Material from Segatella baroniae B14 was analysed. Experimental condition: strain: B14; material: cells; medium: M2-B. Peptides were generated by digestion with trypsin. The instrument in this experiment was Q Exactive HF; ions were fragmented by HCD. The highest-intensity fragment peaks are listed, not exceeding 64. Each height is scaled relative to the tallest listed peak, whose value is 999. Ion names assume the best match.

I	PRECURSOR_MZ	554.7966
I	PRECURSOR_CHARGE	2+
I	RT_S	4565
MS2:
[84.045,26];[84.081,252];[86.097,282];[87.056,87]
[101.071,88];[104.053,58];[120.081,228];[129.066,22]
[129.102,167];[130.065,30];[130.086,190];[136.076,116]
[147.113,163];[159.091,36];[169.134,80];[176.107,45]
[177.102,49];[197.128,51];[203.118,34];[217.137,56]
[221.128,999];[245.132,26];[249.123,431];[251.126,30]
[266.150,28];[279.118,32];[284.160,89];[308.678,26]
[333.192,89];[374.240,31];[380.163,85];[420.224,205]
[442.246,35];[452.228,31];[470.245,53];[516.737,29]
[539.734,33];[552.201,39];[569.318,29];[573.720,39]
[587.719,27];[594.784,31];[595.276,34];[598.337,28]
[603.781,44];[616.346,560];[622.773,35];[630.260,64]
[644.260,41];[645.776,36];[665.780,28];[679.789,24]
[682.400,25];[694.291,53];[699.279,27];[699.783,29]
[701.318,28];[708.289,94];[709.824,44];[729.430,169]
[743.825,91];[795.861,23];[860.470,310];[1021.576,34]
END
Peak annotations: 147.113 -> y1; 333.192 -> y2; 420.224 -> y3; 616.346 -> y5; 308.678 -> y5^2; 729.430 -> y6; 860.470 -> y7; 249.123 -> b2; 380.163 -> b3; 129.102 -> y1-H2O; 130.086 -> y1-NH3; 598.337 -> y5-H2O; 221.128 -> a2; 169.134 -> internal-PV-CO; 197.128 -> internal-PV; 217.137 -> internal-ML-CO; 245.132 -> internal-ML; 266.150 -> internal-PVS-H2O; 279.118 -> internal-FM; 284.160 -> internal-PVS; 84.081 -> K-NH3 immonium; 86.097 -> L/I immonium; 104.053 -> M immonium; 120.081 -> F immonium; 159.091 -> W immonium
Candidates:
1. TFMLPVSWK: very high
PTMs: none
Formula: C54H81N11O12S
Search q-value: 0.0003
From protein: beta-galactosidase (PBR_1222, D8DV22)
Species: Segatella baroniae
Neutral mass: 1107.579 Da